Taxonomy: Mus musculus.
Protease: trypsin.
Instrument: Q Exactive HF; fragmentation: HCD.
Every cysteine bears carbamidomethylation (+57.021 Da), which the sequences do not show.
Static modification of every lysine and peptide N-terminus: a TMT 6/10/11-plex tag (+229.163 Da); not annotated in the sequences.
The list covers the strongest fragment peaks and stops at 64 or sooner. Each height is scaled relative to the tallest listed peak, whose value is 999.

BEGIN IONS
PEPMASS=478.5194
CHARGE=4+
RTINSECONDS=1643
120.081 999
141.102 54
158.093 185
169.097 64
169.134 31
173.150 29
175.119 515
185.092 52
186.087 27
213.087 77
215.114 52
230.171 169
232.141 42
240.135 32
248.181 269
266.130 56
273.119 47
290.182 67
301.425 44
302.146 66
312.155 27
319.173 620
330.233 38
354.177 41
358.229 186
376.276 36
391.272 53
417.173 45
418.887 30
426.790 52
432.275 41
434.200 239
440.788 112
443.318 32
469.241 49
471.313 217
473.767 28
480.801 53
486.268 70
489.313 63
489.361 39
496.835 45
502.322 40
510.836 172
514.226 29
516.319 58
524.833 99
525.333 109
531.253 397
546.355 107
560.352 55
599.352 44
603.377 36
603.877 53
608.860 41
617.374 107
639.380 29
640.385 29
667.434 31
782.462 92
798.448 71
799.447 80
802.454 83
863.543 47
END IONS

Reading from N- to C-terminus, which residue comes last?
R (arginine).

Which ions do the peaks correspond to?
y1 +R = 175.119, y2 +G = 232.141, y3 +S = 319.173, y4 +D = 434.200, y5 +P = 531.253, y5++ = 266.130, b6++ = 440.788, b7++ +P = 489.313, b8++ +A = 524.833, b9++ +A = 560.352, b10++ +N = 617.374, y1-NH3 = 158.093, y2-NH3 = 215.114, y3-NH3 = 302.146, y4-NH3 = 417.173, y5-NH3 = 514.226, b6-NH3 = 863.543, b6-NH3++ = 432.275, b7-NH3++ = 480.801, b8-NH3++ = 516.319, b10-NH3++ = 608.860, int(PA-CO) = 141.102, int(PA) = 169.097, int(PD-CO) = 185.092, int(AN) = 186.087, int(PD) = 213.087, int(APA) = 240.135, int(PAAN) = 354.177, F immonium = 120.081, whole tag = 230.171, b8++ 13C = 525.333

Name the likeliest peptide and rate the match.
RRPAVAPAANFPDSGR (confidence 99%)